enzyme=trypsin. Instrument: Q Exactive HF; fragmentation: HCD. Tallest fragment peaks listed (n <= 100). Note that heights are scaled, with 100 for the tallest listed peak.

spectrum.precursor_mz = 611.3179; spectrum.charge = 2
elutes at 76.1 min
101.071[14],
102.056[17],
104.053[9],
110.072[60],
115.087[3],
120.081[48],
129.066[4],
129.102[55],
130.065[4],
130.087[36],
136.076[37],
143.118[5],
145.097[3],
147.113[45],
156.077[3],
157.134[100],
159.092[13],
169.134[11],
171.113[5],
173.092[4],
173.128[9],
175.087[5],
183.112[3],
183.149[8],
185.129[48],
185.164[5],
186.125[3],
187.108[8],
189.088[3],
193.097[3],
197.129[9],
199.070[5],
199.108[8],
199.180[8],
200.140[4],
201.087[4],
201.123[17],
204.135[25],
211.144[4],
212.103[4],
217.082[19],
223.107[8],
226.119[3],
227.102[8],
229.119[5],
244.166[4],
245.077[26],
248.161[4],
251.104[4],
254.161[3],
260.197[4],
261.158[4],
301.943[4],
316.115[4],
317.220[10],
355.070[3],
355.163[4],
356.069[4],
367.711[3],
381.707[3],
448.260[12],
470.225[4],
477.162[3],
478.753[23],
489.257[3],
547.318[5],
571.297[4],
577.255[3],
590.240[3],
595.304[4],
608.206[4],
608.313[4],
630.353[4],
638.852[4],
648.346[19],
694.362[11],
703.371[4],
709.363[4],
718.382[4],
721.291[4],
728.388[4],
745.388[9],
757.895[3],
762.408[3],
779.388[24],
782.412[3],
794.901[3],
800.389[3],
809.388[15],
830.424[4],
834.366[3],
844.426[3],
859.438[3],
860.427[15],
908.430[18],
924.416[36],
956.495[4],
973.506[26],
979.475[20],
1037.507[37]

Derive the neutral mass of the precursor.
By the relation M = (m/z − 1.00728) × 2, M is 1220.621 Da.

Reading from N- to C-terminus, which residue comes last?
That is lysine (K).

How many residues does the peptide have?
Its length is 11 residues.

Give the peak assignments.
imm. M (104.05), y1-H2O (129.10), y1-NH3 (130.09), y1 (147.11), a2 (157.13), b2 (185.13), y2-H2O (186.13), y2-NH3 (187.11), y2 (204.14), y3 (317.22), y4 (448.26), internal DDM(+15.99)V (477.16), y6 (694.36), y7-CH4SO (745.39), y7 (809.39), y8 (924.42), y9-CH4SO (973.51), y9 (1037.51)

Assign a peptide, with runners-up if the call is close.
AILDDM(+15.99)VMLGK, 99%
Probable co-eluting peptide: DEAEMSSWLR [z=2] - b2 (245.08), b3 (316.12), y5 (648.35), y6 (779.39), y7 (908.43), y8 (979.48)